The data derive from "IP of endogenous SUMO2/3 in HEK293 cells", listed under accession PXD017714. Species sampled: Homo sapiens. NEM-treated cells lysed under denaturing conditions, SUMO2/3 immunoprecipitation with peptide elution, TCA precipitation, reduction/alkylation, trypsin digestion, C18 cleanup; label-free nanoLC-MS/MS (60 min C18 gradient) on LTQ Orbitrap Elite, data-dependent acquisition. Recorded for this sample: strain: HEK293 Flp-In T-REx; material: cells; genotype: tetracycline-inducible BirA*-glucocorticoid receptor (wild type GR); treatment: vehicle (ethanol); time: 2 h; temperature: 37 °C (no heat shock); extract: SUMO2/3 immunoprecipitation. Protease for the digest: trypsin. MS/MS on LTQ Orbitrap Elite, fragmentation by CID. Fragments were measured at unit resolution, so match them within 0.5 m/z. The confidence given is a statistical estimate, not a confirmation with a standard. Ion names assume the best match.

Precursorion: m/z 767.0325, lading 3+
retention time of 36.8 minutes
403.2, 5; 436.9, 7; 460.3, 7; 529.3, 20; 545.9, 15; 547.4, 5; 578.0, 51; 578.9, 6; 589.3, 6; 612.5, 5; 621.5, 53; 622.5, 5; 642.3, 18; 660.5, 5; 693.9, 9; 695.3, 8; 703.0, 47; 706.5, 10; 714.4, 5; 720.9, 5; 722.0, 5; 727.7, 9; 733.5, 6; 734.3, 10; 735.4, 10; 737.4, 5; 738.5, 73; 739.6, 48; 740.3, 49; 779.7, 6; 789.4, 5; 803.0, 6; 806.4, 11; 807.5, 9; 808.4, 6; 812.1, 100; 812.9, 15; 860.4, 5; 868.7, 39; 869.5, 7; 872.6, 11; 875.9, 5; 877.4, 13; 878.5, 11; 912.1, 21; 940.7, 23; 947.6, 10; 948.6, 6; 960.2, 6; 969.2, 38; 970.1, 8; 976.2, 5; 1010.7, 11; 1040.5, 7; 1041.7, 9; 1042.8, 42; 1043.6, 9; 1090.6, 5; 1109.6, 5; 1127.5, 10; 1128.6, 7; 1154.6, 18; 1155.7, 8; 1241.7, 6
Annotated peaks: 403.2 is b4-17 | 436.9 is y8(2+) | 529.3 is y11(2+) | 578.0 is y12(2+) | 621.5 is y13(2+) | 693.9 is y14-18(2+) | 703.0 is y14(2+) | 714.4 is b15(2+) | 738.5 is y15(2+) | 806.4 is b8-18 | 812.1 is y16(2+) | 868.7 is y17(2+) | 872.6 is y8 | 877.4 is b9-18 | 912.1 is y18(2+) | 940.7 is y19(2+) | 969.2 is y20(2+) | 1042.8 is y21(2+) | 1127.5 is b11-18 | 1128.6 is b11-18+i | 1154.6 is y12 | 1155.7 is y12+i | 1241.7 is y13
Plausible peptides:
#1 QSFGGSLFAYSPGGAHGM(ox)LSSPK [0.99]
PTMs: oxidation on M18
Formula: C102H151N27O32S
Bond coverage: 12 of 22
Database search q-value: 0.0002
Organism: Homo sapiens
Observed mass: 2298.076 Da
Residues the ladder does not order: Q1-S2, G13-A15, H16-K23